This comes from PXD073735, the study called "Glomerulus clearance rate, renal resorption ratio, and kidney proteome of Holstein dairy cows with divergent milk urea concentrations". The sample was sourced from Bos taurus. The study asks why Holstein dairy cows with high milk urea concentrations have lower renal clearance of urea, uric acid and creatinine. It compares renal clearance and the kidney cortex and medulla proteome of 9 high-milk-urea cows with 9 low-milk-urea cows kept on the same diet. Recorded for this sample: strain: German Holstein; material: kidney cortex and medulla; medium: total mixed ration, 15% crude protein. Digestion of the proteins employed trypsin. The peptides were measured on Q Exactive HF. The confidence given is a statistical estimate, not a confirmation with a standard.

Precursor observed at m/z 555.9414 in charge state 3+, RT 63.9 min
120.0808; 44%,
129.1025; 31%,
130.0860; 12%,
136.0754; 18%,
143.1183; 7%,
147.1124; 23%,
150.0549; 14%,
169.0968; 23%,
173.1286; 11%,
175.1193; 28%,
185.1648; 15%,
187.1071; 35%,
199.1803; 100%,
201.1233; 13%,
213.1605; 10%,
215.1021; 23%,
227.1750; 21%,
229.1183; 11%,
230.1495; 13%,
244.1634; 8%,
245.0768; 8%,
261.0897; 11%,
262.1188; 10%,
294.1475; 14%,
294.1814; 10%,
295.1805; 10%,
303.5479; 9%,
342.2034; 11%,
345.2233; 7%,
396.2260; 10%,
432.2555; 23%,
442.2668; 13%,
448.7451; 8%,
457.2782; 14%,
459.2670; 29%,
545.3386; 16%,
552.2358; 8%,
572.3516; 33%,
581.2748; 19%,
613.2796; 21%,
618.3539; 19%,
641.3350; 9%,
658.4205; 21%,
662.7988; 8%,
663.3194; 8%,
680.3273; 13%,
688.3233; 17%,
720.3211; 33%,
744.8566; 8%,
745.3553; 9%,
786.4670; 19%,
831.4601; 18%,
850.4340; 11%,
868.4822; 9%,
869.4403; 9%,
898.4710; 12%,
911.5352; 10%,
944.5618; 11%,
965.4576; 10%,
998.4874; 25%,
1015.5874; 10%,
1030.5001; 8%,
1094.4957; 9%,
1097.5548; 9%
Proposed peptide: LLDVMEDGLKEEM[Oxidation]K (almost certain, 99%)
Mods: oxidation on M13
Formula: C70H120N16O26S2
Intensity explained: 36%
Residues whose order the peaks leave open: G8-L9
Matched peaks: 147.1124 y1 | 294.1475 y2 | 552.2358 y4 | 680.3273 y5 | 850.4340 y7 | 965.4576 y8 | 1094.4957 y9 | 613.2796 y10(2+) | 720.3211 y12(2+) | 227.1750 b2 | 342.2034 b3 | 129.1025 y1-H2O | 130.0860 y1-NH3 | 230.1495 y2-CH4SO | 1030.5001 y9-CH4SO | 581.2748 y10-CH4SO(2+) | 688.3233 y12-CH4SO(2+) | 1097.5548 b10-NH3 | 199.1803 a2